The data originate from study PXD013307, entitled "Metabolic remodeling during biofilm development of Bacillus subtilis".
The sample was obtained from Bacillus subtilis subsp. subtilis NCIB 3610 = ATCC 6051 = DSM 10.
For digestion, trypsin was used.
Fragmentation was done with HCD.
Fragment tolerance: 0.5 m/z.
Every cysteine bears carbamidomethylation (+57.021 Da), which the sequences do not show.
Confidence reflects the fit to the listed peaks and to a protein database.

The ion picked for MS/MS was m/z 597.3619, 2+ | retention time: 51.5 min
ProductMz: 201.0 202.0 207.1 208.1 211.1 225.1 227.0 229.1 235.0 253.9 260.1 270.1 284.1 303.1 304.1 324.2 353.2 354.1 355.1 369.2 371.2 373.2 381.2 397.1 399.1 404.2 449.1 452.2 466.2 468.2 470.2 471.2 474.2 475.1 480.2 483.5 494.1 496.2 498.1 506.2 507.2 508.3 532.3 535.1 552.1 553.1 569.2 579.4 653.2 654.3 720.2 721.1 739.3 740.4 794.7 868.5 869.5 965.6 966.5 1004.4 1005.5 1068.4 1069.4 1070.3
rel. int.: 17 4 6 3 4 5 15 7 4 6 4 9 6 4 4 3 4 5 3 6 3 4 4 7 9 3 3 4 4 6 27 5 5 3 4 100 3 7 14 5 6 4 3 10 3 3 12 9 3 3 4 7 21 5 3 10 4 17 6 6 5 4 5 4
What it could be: {"EVPEGLVPLLK": 0.99}
PTMs: none
Elemental formula: C56H96N12O16
Explained intensity: 51%
Bond coverage: 7 of 10
Neutral mass: 1192.709 Da
Peaks accounted for: {"a2": 201.0, "b2-H2O": 211.1, "b2": 229.1, "y2": 260.1, "y3": 373.2, "y4-H2O": 452.2, "y4": 470.2, "y4 M+1": 471.2, "y9²⁺": 483.5, "b5-H2O": 494.1, "y5": 569.2, "y7": 739.3, "y7 M+1": 740.4, "y8": 868.5, "y8 M+1": 869.5, "y9": 965.6, "y9 M+1": 966.5}